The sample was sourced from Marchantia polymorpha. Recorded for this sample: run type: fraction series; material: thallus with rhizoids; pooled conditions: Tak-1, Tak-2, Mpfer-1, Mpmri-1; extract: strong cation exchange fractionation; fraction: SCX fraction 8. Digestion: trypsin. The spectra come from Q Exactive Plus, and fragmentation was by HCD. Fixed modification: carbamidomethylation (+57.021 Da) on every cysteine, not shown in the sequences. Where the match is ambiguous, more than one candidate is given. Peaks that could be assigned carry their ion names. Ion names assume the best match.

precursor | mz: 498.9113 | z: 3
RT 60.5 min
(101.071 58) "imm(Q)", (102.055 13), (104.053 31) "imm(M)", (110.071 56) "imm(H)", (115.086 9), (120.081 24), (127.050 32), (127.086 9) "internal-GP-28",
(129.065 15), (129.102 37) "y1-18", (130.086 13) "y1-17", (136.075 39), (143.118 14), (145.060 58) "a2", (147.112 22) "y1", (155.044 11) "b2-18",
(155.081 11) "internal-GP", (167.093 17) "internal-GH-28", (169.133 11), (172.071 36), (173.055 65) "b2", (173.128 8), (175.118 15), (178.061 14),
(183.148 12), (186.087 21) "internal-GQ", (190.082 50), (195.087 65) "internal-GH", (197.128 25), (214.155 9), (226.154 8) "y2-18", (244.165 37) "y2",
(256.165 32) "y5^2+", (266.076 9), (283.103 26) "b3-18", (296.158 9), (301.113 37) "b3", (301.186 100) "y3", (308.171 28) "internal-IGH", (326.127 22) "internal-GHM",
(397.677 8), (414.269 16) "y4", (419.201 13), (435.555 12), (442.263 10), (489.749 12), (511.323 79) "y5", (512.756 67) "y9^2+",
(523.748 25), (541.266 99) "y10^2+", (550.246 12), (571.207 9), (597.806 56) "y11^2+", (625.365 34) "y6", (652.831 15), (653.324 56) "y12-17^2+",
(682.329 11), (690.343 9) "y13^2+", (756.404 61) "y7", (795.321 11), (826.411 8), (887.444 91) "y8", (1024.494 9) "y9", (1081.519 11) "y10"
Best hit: DGQIGHMMNPIGPK [near certain]
PTMs: none; Elemental formula: C63H103N19O19S2; Intensity explained: 73%; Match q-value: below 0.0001; Protein: ABM domain-containing protein (AXG93_4003s1210, A0A176W995); Location: 194-207; Neutral mass: 1493.712 Da; Order not fixed by the main ion series: none